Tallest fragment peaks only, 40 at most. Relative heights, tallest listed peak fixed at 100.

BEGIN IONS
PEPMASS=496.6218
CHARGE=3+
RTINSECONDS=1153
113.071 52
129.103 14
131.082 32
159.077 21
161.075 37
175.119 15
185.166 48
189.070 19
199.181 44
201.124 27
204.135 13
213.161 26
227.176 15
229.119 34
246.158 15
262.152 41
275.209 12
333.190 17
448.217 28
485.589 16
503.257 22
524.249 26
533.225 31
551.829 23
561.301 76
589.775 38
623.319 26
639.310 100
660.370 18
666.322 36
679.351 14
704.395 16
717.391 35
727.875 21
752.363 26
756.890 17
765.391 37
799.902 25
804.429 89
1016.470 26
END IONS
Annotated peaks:
275.209 y2 +KK
704.395 y6
551.829 y10 2+
129.103 y1-H2O
Match: NGTILATIADKDKK
Reliability: 60%
Other contenders: n/a

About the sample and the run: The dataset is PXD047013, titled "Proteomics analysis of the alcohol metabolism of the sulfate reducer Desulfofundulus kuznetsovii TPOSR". Sample species: Desulfofundulus sp. TPOSR. Experimental condition: strain: TPOSR (DSM 110707); genome: GCF_011393055.1; material: cells; treatment: lactate (20 mM) as electron donor; time: mid-exponential phase. Protease for the digest: trypsin. Precursors were fragmented using HCD; instrument: Orbitrap Exploris 480.